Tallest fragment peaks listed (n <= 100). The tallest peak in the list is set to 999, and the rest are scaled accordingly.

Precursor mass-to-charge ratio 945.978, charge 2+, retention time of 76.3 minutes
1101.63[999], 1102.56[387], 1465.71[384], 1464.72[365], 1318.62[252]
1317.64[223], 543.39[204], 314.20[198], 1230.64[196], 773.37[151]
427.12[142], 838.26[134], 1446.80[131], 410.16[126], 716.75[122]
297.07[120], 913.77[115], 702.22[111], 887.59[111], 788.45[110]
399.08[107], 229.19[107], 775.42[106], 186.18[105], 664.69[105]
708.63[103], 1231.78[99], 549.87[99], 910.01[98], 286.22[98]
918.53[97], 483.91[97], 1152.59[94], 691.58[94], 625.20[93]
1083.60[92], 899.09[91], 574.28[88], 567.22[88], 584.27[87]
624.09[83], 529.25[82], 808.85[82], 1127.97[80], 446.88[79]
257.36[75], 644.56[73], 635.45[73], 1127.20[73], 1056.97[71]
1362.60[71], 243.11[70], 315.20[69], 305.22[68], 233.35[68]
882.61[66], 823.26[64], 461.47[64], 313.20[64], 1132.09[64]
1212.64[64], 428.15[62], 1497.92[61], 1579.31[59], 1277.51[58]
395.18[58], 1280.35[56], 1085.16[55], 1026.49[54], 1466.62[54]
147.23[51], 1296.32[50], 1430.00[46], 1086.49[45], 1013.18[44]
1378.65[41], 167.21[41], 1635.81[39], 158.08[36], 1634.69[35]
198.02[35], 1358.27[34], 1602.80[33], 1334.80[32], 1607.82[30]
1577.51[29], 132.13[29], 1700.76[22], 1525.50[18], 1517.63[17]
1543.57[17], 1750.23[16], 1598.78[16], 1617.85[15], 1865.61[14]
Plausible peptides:
  NAAGLFSEPSESTGPVTVK, 99%
Molecular formula: C82H131N21O30
Bond coverage: 10 of 18
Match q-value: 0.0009
Taxon: Danio rerio
Neutral mass: 1889.941 Da
Identified fragments: 147.23 [y1] | 158.08 [a2] | 186.18 [b2] | 229.19 [a3 or y2-NH3] | 286.22 [a4] | 297.07 [b4-NH3] | 314.20 [b4] | 410.16 [b5-NH3] | 427.12 [b5] | 543.39 [y5] | 574.28 [b6] | 773.37 [b8-NH3] | 788.45 [y8] | 887.59 [b9] | 1083.60 [y11-H2O] | 1086.49 [b11-NH3] | 1101.63 [y11] | 1102.56 [y11 M+1] | 1212.64 [y12-H2O] | 1230.64 [y12] | 1231.78 [y12 M+1] | 1317.64 [y13] | 1446.80 [y14-H2O] | 1464.72 [y14] | 1465.71 [y14 M+1]

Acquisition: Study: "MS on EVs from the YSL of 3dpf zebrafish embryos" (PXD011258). Sample from Danio rerio. The sample: material: extracellular vesicles. The protease here was trypsin. Acquisition details: instrument LTQ Orbitrap, fragmentation HCD. The fragment scans are low resolution (about ±0.5 m/z).